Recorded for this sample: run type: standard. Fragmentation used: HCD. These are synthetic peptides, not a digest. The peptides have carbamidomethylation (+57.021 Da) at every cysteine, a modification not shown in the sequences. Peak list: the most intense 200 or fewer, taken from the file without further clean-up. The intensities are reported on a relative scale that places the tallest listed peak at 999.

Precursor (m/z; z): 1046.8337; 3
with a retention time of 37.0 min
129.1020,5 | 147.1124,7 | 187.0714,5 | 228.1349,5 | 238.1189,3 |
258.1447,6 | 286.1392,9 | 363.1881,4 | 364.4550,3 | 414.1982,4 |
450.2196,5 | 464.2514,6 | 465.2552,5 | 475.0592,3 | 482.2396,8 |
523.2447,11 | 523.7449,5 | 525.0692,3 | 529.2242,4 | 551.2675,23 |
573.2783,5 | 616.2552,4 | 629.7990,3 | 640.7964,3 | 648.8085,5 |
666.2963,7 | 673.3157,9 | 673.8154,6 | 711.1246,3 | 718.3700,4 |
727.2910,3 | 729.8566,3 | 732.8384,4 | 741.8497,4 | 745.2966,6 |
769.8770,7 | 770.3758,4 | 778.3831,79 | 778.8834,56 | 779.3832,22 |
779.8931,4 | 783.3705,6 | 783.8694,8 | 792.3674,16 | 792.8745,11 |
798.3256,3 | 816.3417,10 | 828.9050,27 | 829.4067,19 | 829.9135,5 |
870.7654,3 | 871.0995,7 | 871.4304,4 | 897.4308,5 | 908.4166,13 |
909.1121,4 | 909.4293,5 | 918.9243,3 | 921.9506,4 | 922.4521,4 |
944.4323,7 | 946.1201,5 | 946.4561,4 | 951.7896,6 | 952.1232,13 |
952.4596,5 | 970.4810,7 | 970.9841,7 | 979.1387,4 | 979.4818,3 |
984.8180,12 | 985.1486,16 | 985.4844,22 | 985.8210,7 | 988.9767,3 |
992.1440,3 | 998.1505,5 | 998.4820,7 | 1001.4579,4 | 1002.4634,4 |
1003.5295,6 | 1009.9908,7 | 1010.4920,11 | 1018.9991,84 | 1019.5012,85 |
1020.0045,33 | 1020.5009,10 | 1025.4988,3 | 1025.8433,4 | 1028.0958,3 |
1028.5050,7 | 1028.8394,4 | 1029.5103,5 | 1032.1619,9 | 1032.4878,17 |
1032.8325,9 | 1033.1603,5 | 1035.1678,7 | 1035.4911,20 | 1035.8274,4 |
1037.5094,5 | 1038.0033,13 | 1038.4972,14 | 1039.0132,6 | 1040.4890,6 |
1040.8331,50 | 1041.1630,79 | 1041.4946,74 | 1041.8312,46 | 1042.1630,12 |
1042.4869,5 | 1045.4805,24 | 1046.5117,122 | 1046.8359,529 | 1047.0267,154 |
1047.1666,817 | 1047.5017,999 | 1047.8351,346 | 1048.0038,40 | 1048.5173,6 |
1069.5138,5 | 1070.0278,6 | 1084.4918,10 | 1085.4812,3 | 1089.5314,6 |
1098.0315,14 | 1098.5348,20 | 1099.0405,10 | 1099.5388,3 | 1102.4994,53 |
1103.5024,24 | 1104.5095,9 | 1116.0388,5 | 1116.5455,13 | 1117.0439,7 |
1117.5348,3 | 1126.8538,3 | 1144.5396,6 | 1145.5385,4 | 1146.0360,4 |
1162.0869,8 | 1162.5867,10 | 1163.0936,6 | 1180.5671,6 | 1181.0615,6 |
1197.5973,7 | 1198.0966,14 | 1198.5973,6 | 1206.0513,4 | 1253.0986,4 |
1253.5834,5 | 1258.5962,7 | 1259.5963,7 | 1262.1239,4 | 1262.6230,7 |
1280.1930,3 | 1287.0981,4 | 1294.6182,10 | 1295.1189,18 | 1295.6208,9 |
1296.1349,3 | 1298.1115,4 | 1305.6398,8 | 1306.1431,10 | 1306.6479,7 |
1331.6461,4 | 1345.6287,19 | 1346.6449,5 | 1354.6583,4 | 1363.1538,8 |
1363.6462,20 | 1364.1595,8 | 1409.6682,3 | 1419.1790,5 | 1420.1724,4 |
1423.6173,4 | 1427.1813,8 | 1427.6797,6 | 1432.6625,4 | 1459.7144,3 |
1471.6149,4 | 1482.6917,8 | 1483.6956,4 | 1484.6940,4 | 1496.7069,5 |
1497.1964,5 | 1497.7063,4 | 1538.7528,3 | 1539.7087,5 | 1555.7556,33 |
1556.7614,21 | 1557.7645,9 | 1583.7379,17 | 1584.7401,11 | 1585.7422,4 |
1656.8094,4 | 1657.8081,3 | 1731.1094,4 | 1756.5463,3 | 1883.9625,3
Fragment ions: 147.11: y1+ +K, 363.19: y3+ +SE, 450.22: y4+ +S, 551.27: y5+ +T, 666.30: y6+ +D, 908.42: y8+ +EL, 523.24: y9++ +H, 1144.54: y10+ +V, 1258.60: y11+ +N, 629.80: y11++, 1345.63: y12+ +S, 673.32: y12++, 729.86: y13++ +L, 1555.76: y14+ +P, 778.38: y14++, 1656.81: y15+ +T, 828.91: y15++, 921.95: y16++ +W, 970.48: y17++ +P, 1019.00: y18++ +P, 1069.51: y19++ +T, 1098.03: y20++ +G, 1162.09: y21++ +K, 1197.60: y22++ +A, 1262.12: y23++ +E, 1305.64: y24++ +S, 1363.15: y25++ +D, 1427.18: y26++ +Q, 951.79: y26+++, 984.82: y27+++ +V, 187.07: b2+ +GE, 286.14: b3+ +V, 414.20: b4+ +Q, 529.22: b5+ +D, 616.26: b6+ +S, 745.30: b7+ +E, 816.34: b8+ +A, 944.43: b9+ +K, 1001.46: b10+ +G, 1102.50: b11+ +T, 648.81: b13++ +PP, 1482.69: b14+ +W, 741.85: b14++, 1583.74: b15+ +T, 792.37: b15++, 897.43: b17++ +PL, 1116.04: b21++, 1180.57: b22++ +E, 1294.62: b24++ +LD, 1496.71: b28++, 129.10: y1-H2O+, 1538.75: y14-NH3+, 769.88: y14-NH3++, 1009.99: y18-H2O++, 1010.49: y18-NH3++, 1089.53: y20-NH3++, 1253.10: y23-H2O++, 1354.66: y25-NH3++, 727.29: b7-H2O+, 798.33: b8-H2O+, 1084.49: b11-H2O+, 1085.48: b11-NH3+, 732.84: b14-H2O++, 783.37: b15-H2O++, 783.87: b15-NH3++, 988.98: b19-H2O++, 258.14: a3+, 1040.83: prec-H2O+++, 1046.84: prec+++, 228.13: internal VQ, 482.24: internal TPPW, 523.74: y9++ 13C, 673.82: y12++ 13C, 770.38: y14-NH3++ 13C, 778.88: y14++ 13C, 779.38: y14++ 13C2, 792.87: b15++ 13C, 829.41: y15++ 13C, 829.91: y15++ 13C2, 922.45: y16++ 13C, 952.12: y26+++ 13C, 952.46: y26+++ 13C2, 970.98: y17++ 13C, 985.15: y27+++ 13C, 985.48: y27+++ 13C2, 985.82: y27+++ 13C3, 1002.46: b10+ 13C, 1019.50: y18++ 13C, 1020.00: y18++ 13C2, 1020.50: y18++ 13C3, 1041.16: prec-H2O+++ 13C, 1041.49: prec-H2O+++ 13C2, 1041.83: prec-H2O+++ 13C3, 1047.17: prec+++ 13C, 1047.50: prec+++ 13C2, 1047.84: prec+++ 13C3, 1098.53: y20++ 13C, 1099.04: y20++ 13C2, 1099.54: y20++ 13C3, 1103.50: b11+ 13C, 1104.51: b11+ 13C2, 1116.55: b21++ 13C, 1117.04: b21++ 13C2, 1145.54: y10+ 13C, 1162.59: y21++ 13C, 1163.09: y21++ 13C2, 1181.06: b22++ 13C, 1198.10: y22++ 13C, 1198.60: y22++ 13C2, 1259.60: y11+ 13C, 1262.62: y23++ 13C, 1295.12: b24++ 13C, 1295.62: b24++ 13C2, 1306.14: y24++ 13C, 1306.65: y24++ 13C2, 1363.65: y25++ 13C, 1364.16: y25++ 13C2, 1427.68: y26++ 13C, 1483.70: b14+ 13C, 1484.69: b14+ 13C2, 1497.20: b28++ 13C, 1497.71: b28++ 13C2, 1556.76: y14+ 13C, 1557.76: y14+ 13C2, 1584.74: b15+ 13C, 1585.74: b15+ 13C2, 1657.81: y15+ 13C
Suggested sequence: GEVQDSEAKGTPPWTPLSNVHELDTSSEK
How sure: 99%
Also possible: none
Chemical formula: C134H208N36O51
Monoisotopic mass: 3137.4789 Da
Precursor mass error: +0.1 ppm
Bonds covered: 26 of 28
Neutral mass: 3137.479 Da